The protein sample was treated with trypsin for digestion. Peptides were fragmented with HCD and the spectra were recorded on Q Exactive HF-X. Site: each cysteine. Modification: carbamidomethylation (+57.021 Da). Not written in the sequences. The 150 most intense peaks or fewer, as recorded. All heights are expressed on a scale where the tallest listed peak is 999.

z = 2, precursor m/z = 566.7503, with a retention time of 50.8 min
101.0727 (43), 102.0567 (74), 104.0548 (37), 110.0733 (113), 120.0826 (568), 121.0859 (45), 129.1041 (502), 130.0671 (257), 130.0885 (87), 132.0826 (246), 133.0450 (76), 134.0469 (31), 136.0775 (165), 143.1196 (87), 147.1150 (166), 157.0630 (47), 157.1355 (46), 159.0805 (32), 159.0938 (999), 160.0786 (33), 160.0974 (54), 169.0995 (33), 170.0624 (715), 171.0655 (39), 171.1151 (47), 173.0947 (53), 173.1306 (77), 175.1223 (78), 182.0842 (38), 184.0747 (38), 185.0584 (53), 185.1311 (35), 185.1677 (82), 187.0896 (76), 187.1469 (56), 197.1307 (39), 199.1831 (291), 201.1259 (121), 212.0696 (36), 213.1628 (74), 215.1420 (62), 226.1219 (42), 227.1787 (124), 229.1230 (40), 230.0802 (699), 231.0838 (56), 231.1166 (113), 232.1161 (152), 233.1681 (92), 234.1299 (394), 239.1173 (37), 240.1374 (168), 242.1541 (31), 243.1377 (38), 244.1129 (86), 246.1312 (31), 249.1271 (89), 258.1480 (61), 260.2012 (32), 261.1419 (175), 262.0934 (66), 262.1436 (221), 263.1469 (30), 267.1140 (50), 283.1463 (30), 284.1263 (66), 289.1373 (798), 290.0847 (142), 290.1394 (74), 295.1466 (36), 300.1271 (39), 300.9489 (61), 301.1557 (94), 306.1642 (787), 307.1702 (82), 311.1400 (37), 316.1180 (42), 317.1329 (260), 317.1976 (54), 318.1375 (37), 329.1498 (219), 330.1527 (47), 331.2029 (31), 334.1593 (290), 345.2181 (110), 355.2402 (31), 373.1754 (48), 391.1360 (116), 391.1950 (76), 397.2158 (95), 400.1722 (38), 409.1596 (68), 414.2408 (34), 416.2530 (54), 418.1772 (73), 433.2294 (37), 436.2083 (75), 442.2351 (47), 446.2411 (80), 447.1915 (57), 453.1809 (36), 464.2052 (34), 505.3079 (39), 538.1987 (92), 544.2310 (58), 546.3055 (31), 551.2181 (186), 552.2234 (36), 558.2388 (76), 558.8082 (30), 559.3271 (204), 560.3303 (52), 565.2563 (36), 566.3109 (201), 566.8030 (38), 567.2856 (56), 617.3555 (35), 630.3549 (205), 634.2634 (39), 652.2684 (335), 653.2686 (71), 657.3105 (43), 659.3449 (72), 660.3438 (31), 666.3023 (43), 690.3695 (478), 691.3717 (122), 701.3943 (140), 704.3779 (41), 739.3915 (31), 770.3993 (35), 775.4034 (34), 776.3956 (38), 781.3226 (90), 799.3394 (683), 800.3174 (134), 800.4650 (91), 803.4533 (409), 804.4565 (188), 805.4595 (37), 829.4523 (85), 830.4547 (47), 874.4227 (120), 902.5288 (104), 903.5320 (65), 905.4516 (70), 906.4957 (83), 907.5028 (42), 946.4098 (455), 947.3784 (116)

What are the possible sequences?
WFFTCEKD 99%

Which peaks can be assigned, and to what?
159.0938 immonium W; 306.1642 a2; 799.3394 y6; 120.0826 immonium F; 946.4098 y7; 652.2684 y5; 334.1593 b2; 262.1436 y2; 551.2181 y4; 391.1360 internal-TCE; 781.3226 y6-H2O; 307.1702 a2 13C; 133.0450 immonium C(cam); 558.2388 precursor-NH3++; 102.0567 immonium E; 653.2686 y5 13C; 409.1596 internal-FTC; 160.0974 immonium W 13C; 373.1754 y3-H2O; 121.0859 immonium F 13C; 634.2634 y5-H2O; 400.1722 y6++; 552.2234 y4 13C; 263.1469 y2 13C
Probable co-eluting peptide: VGEEIEIVGINEAPTK, 3+, precursor 566.64. Ions: 147.1150 y1; 345.2181 y3; 416.2530 y4; 659.3449 y6; 770.3993 b7; 829.4523 y8